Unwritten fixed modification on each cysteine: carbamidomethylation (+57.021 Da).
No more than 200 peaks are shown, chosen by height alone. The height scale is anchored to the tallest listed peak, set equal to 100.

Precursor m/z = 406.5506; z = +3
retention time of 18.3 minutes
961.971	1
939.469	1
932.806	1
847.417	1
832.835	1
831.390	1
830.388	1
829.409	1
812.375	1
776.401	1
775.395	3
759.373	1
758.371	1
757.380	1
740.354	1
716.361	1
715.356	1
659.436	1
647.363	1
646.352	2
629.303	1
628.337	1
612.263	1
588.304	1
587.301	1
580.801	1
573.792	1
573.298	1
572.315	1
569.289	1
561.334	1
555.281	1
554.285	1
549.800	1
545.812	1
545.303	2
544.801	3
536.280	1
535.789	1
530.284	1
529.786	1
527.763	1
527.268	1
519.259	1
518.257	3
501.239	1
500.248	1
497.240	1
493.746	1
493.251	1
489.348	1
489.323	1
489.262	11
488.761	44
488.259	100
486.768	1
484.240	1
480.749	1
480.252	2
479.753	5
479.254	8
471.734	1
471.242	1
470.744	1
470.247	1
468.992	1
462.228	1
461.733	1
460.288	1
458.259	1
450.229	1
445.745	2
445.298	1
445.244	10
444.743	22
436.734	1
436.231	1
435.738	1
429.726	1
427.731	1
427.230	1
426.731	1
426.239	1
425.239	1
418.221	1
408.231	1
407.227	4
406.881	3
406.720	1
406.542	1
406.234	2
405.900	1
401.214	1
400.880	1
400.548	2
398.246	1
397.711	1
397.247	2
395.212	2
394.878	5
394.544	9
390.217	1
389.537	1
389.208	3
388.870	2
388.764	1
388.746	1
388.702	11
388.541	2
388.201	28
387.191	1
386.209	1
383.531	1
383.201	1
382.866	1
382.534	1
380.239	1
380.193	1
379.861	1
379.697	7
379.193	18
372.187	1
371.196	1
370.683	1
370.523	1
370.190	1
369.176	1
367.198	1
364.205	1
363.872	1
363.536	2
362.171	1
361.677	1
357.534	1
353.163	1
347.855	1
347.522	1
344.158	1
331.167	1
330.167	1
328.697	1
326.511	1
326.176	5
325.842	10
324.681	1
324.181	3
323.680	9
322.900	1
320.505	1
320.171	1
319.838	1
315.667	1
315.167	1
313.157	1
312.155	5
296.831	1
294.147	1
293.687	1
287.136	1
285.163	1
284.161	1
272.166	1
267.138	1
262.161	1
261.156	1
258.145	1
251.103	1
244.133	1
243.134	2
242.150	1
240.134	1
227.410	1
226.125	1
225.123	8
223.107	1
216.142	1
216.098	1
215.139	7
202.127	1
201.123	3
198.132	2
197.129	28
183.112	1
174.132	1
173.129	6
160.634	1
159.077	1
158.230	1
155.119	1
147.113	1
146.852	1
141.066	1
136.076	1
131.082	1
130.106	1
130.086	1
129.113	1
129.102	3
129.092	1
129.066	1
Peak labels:
488.259	y8^2
488.761	y8^2 13C
388.201	y6^2
444.743	y7^2
379.193	y6-18^2
489.262	y8^2 13C2
388.702	y6^2 13C
325.842	y8^3
445.244	y7^2 13C
323.680	y5^2
225.123	b2-18
379.697	y6-18^2 13C
215.139	a2
173.129	int. LS-28
326.176	y8^3 13C
312.155	b3-18
518.257	y4
201.123	int. LS
775.395	y6
324.181	y5^2 13C
129.102	y1-18
544.801	y9^2
646.352	y5
243.134	b2
363.536	y9^3
445.745	y7^2 13C2
400.548	parent-18^3
545.303	y9^2 13C
315.167	y5-17^2
326.511	y8^3 13C2
240.134	int. EK-18
436.231	y7-17^2
425.239	b4-18
261.156	y2
776.401	y6 13C
330.167	b3
147.113	y1
400.880	parent-18^3 13C
226.125	b2-18 13C
363.872	y9^3 13C
372.187	y3-17
758.371	y6-17
500.248	y4-18
313.157	b3-18 13C
519.259	y4 13C
216.142	a2 13C
554.285	b5-18
470.247	b8-18^2
258.145	int. EK
435.738	y7-18^2
174.132	int. LS-28 13C
401.214	parent-18^3 13C2
757.380	y6-18
202.127	int. LS 13C
296.831	y7^3
130.086	y1-17
315.667	y5-17^2 13C
324.681	y5^2 13C2
759.373	y6-17 13C
527.268	b9-18^2
628.337	y5-18
364.205	y9^3 13C2
426.239	b4-18 13C
458.259	int. SLEK
331.167	b3 13C
436.734	y7-17^2 13C
183.112	int. LS-18
130.106	y1-18 13C
262.161	y2 13C
131.082	y2^2
Candidate: ELSLEKEQNK (confidence 99%)
PTMs: none
Error: +0.0 ppm
Explained intensity: 75%
Cleavages seen: 8 of 9
Observed mass: 1216.630 Da

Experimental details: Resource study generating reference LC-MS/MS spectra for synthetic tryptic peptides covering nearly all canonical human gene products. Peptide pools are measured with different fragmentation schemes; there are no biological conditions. Sample details: run type: standard. Peptides were fragmented with HCD. Origin: chemical peptide synthesis.